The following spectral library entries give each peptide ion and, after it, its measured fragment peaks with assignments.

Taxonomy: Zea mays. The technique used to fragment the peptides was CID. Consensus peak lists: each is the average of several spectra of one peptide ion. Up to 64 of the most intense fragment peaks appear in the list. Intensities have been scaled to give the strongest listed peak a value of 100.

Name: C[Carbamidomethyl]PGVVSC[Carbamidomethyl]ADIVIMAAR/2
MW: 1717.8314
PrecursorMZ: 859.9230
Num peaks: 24
315.1064 51 b3
386.1808 36 a4
387.1794 18 a4 13C
414.1728 100 b4
448.2272 29 y4
472.7592 21
485.2444 37 a5
508.2811 29
513.2429 84 b5
561.3109 43 y5
600.2746 31 b6
660.3762 34 y6
759.4501 18
774.4642 19
779.8971 42 y15++
850.9102 49 precursor-H2O++
888.4886 28 y8
946.3608 16 b9
959.5210 33 y9
1015.5578 30
1119.5559 31 y10
1178.6169 21
1206.5883 82 y11
1305.6605 58 y12
Confidence: near certain, 99%

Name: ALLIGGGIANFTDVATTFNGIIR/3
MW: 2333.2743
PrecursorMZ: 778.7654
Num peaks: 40
337.0722 6
411.2884 24 b4
422.1608 14
429.1725 5
450.1554 19
464.7536 13
503.2459 22
549.2293 18
555.3248 14 y5-NH3
572.3452 40 y5
582.3505 28 b7
595.3027 8 y11-NH3++
600.2673 11
617.3026 20
695.4330 19 b8
696.3633 6
702.3681 14 y6-NH3
718.3143 12
719.4086 56 y6
744.4227 15
745.4150 18
766.4677 20 b9
820.4579 67 y7
833.3625 20
843.4753 14
880.5085 11 b10
914.5059 6
921.5054 100 y8
928.5060 27
930.5038 16
932.4404 16
947.4728 14
954.4816 13
987.5054 5
992.5423 79 y9
1006.5446 26
1028.5925 5
1092.6130 10
1243.6567 11 b13
1244.6652 12 b13 13C
Confidence: near certain, 99%

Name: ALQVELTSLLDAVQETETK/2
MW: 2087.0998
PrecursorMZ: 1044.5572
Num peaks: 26
313.1811 46 b3
377.1962 17 y3
412.2487 47 b4
478.2464 35 y4
541.2907 90 b5
607.2829 37 y5
654.3698 86 b6
735.3404 100 y6
738.4045 19 b7-NH3
755.4205 90 b7
806.4254 26
824.4386 46 b8-H2O
834.4077 42 y7
842.4505 24 b8
905.4418 39 y8
937.5248 66 b9-H2O
952.9864 14
955.5340 34 b9
1020.4714 91 y9
1035.5347 29 precursor-H2O++
1068.6155 34 b10
1133.5548 80 y10
1246.6365 25 y11
1333.6721 28 y12
1434.7209 20 y13
1547.8079 13 y14
Confidence: near certain, 99%

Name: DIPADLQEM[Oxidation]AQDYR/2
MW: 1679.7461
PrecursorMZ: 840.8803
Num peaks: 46
229.1096 5 b2
283.1364 3
284.1194 4 PAD internal
338.1740 7 y2
453.2013 7 y3
512.2338 19 b5
525.2590 2 PADLQ internal
526.2699 2
581.2608 6 y4
625.3082 4 b6
626.3072 5
627.3190 3
628.2871 3
652.2901 4 y5
654.2931 3 PADLQE internal
694.8210 4 y12-CH4SO++
695.3160 6 y12-CH4SO++ 13C
717.8132 3 y12-H2O++
718.3070 8 y12-NH3++
726.8138 100 y12++
733.7976 2
734.9025 2
765.3796 4
789.3615 3
799.3278 9 y6
809.8724 5
819.3379 2
831.8476 2 precursor-H2O++
843.3555 3
864.3645 2 y7-CH4SO
864.4322 2
882.4006 2 b8
895.4458 1
918.4327 2
928.3719 8 y7
930.3641 2
951.4754 5
1029.4558 1 b9
1056.4235 7 y8
1100.4773 4 b10
1170.5295 2
1171.5092 1
1284.5419 4 y10
1355.5643 1 y11
1356.5771 3
1452.6295 2 y12
Confidence: near certain, 99%

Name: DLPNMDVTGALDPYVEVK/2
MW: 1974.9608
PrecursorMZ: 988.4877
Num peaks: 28
440.2060 7 b4
458.1648 13 PNMD internal
474.2836 9 y4
502.2634 8
557.2333 10 PNMDV internal
571.2452 14 b5
615.3466 5
658.2801 8 a6
669.2504 8 b6-NH3
686.2679 10 b6
734.3979 35 y6
749.3502 14
757.3428 5 a7
785.3381 23 b7
848.4075 5
849.4237 23 y7
865.9074 7 y16-NH3++
873.9443 6
874.4212 100 y16++
886.3864 15 b8
962.5058 16 y8
979.9570 7 precursor-NH3++
1015.4457 7
1090.5625 22 y10
1127.5276 6 b11
1191.6078 19 y11
1263.5775 8
1290.6747 8 y12
Confidence: near certain, 99%

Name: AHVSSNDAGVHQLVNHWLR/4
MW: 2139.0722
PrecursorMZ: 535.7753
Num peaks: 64
288.2050 26 y2
308.1665 44 b3
329.1868 24
369.2139 37
401.5520 32 y9+++
402.2157 29
421.1699 27
464.2159 22 b5-H2O
471.1971 41
471.2828 33
474.2737 76 y3
482.2233 41 b5
482.2996 40
498.2239 26
518.2537 36
524.7827 40 y8-NH3++
531.5184 37 precursor-NH3++++
532.0133 31
550.7808 27
556.3078 34
567.7930 44
568.2949 50
584.8021 33
593.3035 24 y9-NH3++
596.2723 48 b6
597.3247 55
599.9522 24
601.8200 94 y9++
602.2757 32 b12++
606.2944 35
611.3321 80 y4
617.3245 23
635.3613 24
640.2632 60
643.3303 29
658.8071 36 b13++
671.8569 39
673.3916 32
674.8445 35
679.8685 75 y11++
690.3644 25
693.3728 37
702.3642 38
708.3413 49 b14++
708.8854 52
710.3686 37
711.2942 84 b7
715.3852 47 y12++
725.3737 100 y5
726.3666 75 y5 13C
764.3799 57 y13-NH3++
777.8959 27
798.4088 84
811.3508 26 a9
821.3942 54 y14-NH3++
824.4363 38 y6
835.3998 35
839.3536 53 b9
873.4263 46 y15++
916.9459 71 y16++
937.5264 57 y7
1065.5808 74 y8
1066.5994 29 y8 13C
1067.5869 26 y8 13C2
Confidence: near certain, 99%